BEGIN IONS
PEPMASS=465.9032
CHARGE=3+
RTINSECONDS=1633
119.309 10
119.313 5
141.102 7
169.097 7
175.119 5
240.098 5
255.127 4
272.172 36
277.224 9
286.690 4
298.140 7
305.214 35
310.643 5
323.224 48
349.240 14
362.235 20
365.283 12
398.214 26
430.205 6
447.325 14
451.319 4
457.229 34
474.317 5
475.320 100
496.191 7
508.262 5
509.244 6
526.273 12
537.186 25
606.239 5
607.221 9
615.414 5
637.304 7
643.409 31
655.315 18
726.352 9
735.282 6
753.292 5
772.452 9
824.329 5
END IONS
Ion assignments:
mz,ion
175.119,y1 +R
272.172,y2 +P
496.191,y4 +GS[Phospho]
753.292,y6 +EQ
824.329,y7 +A
362.235,b1 +[TMTpro]-G
475.320,b2 +L
643.409,b4 +PA
772.452,b5 +E
398.214,y4-H3PO4
526.273,y5-H3PO4
606.239,y5-H2O
607.221,y5-NH3
655.315,y6-H3PO4
735.282,y6-H2O
726.352,y7-H3PO4
447.325,a2
615.414,a4
141.102,PA-CO internal
169.097,PA internal
298.140,PAE internal
305.214,whole tag
Putative IDs:
1) [TMTpro]-GLPAEQGS[Phospho]PR | high, 99%
Modifications: a TMTpro tag on the N-terminus and phosphorylation on S8; Formula: C50[13C]7H96N15[15N]2O21P; Theoretical neutral mass: 1394.6880 Da; Precursor mass error: -0.2 ppm; Bonds covered: 8 of 9; From protein: Spectrin beta chain, non-erythrocytic 1 (Sptbn1, Q62261); Taxon: Mus musculus; Measured neutral mass: 1394.688 Da; Order taken from the database: G7-S8

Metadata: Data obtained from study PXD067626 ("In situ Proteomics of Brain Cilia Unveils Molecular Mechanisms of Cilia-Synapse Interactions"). The sample comes from Mus musculus. The sample: extract: streptavidin-enriched biotinylated proteins. The digest was prepared with trypsin. Fragmentation by HCD.